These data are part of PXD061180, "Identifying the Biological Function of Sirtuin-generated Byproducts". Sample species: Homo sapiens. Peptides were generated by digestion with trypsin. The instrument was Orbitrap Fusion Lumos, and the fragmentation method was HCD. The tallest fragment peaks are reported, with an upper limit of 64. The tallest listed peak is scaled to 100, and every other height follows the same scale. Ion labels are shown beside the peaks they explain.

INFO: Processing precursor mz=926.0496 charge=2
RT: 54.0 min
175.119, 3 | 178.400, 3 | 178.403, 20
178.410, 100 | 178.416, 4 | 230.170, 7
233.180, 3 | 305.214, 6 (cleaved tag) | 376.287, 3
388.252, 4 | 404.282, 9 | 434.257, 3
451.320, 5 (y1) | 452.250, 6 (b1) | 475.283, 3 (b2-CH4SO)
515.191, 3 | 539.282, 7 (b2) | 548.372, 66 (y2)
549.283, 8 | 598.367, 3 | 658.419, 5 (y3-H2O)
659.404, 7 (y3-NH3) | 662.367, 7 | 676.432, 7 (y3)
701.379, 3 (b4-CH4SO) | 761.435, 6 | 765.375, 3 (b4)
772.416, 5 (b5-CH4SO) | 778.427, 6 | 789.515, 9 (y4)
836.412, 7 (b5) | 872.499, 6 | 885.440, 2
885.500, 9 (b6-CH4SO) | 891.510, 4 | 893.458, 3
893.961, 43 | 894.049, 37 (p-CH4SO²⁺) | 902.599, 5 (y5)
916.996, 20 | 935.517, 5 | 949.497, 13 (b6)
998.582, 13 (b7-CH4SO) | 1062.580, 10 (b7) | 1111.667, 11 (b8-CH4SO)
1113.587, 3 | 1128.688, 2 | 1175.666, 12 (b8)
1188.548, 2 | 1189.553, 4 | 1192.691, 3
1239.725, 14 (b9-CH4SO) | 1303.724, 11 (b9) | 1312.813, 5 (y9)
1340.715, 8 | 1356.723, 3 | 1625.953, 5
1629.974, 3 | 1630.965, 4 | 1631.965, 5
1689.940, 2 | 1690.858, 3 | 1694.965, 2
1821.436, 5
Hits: {"[TMTpro]-M[Oxidation]SPEALILQPK[TMTpro]": "99%"}
PTMs: a TMTpro tag on the N-terminus, oxidation on M1 and a TMTpro tag on K11; Error: +0.8 ppm; Explained intensity: 46%; Bonds covered: 9 of 10; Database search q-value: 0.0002; From protein: TBC1 domain family member 22A (TBC1D22A, Q8WUA7); Residues: 287-297; Residues whose order the peaks leave open: P3-E4